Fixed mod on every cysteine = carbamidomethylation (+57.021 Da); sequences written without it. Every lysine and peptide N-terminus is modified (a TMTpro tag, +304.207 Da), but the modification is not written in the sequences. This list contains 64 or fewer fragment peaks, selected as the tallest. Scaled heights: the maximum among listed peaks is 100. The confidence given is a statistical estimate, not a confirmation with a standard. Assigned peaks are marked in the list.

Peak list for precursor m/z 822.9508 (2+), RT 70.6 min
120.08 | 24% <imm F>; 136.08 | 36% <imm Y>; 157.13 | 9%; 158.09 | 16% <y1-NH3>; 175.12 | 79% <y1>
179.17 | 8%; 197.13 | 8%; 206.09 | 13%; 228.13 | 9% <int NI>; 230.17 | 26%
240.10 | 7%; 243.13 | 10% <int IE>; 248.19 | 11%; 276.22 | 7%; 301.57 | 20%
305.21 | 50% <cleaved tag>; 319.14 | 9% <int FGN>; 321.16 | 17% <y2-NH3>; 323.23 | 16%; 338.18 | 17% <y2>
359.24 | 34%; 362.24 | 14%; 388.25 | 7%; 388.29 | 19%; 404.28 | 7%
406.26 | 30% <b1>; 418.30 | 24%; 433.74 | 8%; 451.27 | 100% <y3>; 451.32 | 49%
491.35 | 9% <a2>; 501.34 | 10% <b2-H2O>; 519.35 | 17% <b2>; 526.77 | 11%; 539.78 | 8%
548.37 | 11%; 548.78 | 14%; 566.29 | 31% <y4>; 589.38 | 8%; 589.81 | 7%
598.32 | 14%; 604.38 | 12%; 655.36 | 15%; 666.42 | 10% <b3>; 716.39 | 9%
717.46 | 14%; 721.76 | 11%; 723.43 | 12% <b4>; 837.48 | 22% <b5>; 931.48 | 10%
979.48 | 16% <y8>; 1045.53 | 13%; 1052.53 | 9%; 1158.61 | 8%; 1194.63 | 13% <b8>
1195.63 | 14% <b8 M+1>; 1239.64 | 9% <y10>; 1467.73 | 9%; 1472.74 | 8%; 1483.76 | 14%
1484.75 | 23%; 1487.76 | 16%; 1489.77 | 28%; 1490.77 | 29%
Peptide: TIFGNIEDIYR
ID confidence: near certain, 99%
Mods: only the fixed ones | Elemental formula: C69[13C]7H118N16[15N]2O22 | Calculated monoisotopic mass: 1643.8844 Da | Intensity explained: 49%

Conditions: Taxonomy: Rattus norvegicus. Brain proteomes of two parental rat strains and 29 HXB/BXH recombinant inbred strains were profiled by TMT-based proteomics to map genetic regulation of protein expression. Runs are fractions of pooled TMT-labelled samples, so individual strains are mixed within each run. Experimental condition: material: whole brain. The proteins underwent trypsin digestion. Fragmentation: HCD; instrument: Orbitrap Fusion.